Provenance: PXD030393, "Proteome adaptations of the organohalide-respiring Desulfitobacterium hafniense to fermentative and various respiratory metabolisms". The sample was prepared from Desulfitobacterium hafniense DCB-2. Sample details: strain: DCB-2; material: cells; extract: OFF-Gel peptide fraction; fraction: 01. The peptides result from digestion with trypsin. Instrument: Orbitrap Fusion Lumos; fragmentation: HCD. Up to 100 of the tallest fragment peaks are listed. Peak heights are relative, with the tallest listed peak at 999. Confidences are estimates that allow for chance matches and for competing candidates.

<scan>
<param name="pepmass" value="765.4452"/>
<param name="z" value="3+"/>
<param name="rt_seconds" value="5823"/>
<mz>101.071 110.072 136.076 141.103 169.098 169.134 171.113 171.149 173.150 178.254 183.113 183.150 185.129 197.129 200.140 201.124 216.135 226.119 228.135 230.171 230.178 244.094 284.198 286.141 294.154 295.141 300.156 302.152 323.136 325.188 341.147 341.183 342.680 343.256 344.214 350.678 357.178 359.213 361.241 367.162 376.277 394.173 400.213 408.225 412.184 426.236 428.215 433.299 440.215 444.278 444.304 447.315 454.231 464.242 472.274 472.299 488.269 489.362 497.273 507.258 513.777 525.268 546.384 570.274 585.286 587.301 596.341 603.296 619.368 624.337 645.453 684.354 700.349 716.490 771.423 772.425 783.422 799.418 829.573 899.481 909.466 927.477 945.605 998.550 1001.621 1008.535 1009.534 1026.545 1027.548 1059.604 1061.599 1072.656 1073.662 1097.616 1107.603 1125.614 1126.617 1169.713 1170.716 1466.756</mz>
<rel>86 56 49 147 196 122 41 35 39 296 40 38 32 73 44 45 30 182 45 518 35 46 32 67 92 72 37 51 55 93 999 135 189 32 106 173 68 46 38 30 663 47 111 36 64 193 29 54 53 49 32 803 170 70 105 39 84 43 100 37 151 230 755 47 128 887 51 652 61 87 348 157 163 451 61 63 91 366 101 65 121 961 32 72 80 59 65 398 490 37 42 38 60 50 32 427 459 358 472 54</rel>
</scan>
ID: [TMT6plex]-NQDP[Oxidation]VQVVPAGDIAVVAK[TMT6plex], probability 70%
Neutral mass: 2293.314 Da
Fragment matches:
mz,ion
101.071,Imm-Q
141.103,int PA-CO
169.098,int PA
169.134,int VP-CO
171.113,int AV
185.129,int IA
197.129,int VP
200.140,int VQ-CO
226.119,int PAG
228.135,int VQ
230.171,whole tag
244.094,int QD
284.198,int IAV
286.141,int GDI
300.156,int DIA
325.188,int VPAG
341.147,int PAGD
341.183,int P[Oxidation]VQ
344.214,b1
357.178,int AGDI
376.277,y1
444.278,a2
447.315,y2
454.231,int PAGDI
472.274,b2
525.268,int PAGDIA
546.384,y3
570.274,b3-NH3
587.301,b3
645.453,y4
700.349,b4
716.490,y5
771.423,a5
799.418,b5
829.573,y6
899.481,a6
909.466,b6-H2O
927.477,b6
998.550,a7
1001.621,y8
1008.535,b7-H2O
1009.534,b7-H2O 13C
1026.545,b7
1027.548,b7 13C
1072.656,y9
1097.616,a8
1107.603,b8-H2O
1125.614,b8
1126.617,b8 13C
1169.713,y10
1170.716,y10 13C